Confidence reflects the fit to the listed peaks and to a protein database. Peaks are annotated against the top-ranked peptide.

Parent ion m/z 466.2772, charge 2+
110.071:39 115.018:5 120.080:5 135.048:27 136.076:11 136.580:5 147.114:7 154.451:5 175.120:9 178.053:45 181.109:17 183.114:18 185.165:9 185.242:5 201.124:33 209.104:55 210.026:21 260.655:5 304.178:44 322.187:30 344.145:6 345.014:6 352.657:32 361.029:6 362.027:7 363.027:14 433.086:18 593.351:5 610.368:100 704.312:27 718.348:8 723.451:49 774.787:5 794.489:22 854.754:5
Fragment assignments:
175.120 y1 +R
610.368 y5
723.451 y6 +I
794.489 y7 +A
209.104 b2 +HA
322.187 b3 +I
304.178 b3-H2O
181.109 a2
110.071 H immonium
Interpretation: HAIPLPQR
P(correct): 0.95
Alternative assignments: nothing close
PTMs: none; Error: -0.1 ppm; Explained intensity: 52%; Taxon: Homo sapiens; Precursor neutral mass: 930.540 Da; Cleavage: one end was not made by the enzyme; Order not shown by the fragments: P4-Q7

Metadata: This one is from Homo sapiens. Sample conditions: strain: HEK293T; material: cell lysate immunoprecipitate; genotype: overexpression of tagged ZMYND8, ubiquitin and SPOP. Cleavage enzyme: trypsin. The peptides were measured on LTQ Orbitrap Elite. Fragment peaks have been charge-reduced to 1+ wherever their charge could be determined.